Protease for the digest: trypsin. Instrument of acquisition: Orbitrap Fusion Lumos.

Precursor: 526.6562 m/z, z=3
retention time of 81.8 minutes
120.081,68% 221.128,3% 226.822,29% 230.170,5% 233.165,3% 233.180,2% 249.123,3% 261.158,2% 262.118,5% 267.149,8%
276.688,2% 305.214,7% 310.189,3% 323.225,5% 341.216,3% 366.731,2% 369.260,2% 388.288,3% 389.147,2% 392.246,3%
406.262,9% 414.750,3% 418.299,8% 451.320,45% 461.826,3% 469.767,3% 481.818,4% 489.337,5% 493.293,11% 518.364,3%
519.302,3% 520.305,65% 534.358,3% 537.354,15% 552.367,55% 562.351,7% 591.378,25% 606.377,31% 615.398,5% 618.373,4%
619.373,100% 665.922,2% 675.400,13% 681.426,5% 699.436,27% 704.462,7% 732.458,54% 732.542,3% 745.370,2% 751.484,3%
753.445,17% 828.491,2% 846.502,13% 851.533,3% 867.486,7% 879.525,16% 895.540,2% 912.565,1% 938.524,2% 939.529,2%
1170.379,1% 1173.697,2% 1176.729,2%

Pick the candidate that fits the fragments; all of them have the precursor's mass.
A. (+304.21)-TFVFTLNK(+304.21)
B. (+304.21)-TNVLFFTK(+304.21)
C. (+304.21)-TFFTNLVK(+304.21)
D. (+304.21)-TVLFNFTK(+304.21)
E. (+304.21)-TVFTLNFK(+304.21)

The peptide is (+304.21)-TNVLFFTK(+304.21) (B). How many b and y ions match? 2 for A, 10 for B, 2 for C, 6 for D and 3 for E.

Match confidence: 99%
Matched peaks:
b3: 619.373
immonium F: 120.081
b2: 520.305
y2: 552.367
b4: 732.458
y1: 451.320
y3: 699.436
a3: 591.378
b5: 879.525
y4: 846.502
b1: 406.262
a4: 704.462
cleaved tag: 305.214
y3-H2O: 681.426
y2-H2O: 534.358
a5: 851.533
y3-H2O 2+: 341.216
FT-CO internal: 221.128
y4-H2O 2+: 414.750
LF-CO internal: 233.165
FT internal: 249.123
y2 2+: 276.688
LF internal: 261.158
y4-H2O: 828.491